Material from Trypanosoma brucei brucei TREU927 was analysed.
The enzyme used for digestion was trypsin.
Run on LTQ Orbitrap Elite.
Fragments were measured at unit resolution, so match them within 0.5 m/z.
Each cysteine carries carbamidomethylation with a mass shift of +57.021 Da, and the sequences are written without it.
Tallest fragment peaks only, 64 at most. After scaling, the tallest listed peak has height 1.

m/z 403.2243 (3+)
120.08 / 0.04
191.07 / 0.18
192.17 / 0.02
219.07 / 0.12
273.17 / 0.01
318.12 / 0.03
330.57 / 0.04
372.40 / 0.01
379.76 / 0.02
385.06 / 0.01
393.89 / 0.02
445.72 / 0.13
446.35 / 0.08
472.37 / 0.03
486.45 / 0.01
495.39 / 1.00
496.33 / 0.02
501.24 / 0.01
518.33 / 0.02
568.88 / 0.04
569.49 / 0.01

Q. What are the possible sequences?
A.
- AFVFRDPSLR - near certain

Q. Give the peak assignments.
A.
y4	472.37
y7^2	445.72
y8^2	495.39
y8^3	330.57
y9^2	568.88
y9^3	379.76
b2	219.07
b3	318.12
a2	191.07
F immonium	120.08

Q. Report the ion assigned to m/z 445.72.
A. Assignment for m/z 445.72: y7^2, i.e. the last 7 residues (FRDPSLR), charge 2+.

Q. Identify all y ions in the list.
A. y4, y7, y8 and y9.

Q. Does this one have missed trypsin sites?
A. The chain stayed uncut after R5, which makes 1.

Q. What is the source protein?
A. Uncharacterized protein (Tb11.02.3180, Q385L8), residues 17 to 26.